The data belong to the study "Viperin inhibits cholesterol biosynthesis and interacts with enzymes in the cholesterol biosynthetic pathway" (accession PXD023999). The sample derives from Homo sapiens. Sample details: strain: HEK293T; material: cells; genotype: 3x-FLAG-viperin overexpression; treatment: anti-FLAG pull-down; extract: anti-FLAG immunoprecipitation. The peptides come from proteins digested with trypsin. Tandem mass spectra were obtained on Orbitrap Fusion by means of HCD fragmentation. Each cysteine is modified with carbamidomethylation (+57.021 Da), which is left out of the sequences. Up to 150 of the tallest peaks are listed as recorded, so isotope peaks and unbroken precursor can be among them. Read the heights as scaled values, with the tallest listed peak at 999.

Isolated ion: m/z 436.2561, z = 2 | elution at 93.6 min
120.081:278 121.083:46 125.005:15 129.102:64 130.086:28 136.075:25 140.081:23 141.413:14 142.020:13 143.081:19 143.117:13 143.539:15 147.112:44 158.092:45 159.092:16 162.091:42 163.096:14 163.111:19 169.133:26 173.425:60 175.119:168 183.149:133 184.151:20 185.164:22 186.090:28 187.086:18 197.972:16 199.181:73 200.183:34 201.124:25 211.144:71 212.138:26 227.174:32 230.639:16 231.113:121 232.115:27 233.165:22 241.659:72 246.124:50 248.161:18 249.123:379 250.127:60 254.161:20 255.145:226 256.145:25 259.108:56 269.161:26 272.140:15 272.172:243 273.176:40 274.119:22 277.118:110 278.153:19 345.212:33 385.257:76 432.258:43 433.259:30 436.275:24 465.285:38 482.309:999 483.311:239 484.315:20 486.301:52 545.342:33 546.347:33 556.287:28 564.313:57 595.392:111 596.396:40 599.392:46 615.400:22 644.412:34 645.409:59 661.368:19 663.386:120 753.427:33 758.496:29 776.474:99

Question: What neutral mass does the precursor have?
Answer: Subtract 1.00728 from the m/z and multiply the result by 2: 870.498 Da.

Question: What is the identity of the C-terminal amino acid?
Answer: Arginine, written R.

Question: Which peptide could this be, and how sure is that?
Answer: EFIPLPR
Certainty: confident, 99%

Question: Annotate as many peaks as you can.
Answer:
y1 +R: 175.12
y2 +P: 272.17
y3 +L: 385.26
y4 +P: 482.31
y4^2: 241.66
y5 +I: 595.39
b2 +EF: 277.12
y1-NH3: 158.09
y2-H2O: 254.16
y2-NH3: 255.15
y4-NH3: 465.29
b2-H2O: 259.11
a2: 249.12
int IP-CO: 183.15
int IP: 211.14
imm(F): 120.08
imm(F) M+1: 121.08
int IP-CO M+1: 184.15
a2 M+1: 250.13
y2 M+1: 273.18
y4 M+1: 483.31
y4 M+2: 484.32
y5 M+1: 596.40

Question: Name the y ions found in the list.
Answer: y1, y2, y3, y4 and y5.

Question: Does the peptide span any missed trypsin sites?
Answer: None were missed.

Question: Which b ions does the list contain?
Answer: b2.

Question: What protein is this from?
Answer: Nucleolar pre-ribosomal-associated protein 1 (URB1, O60287), residues 415 to 421.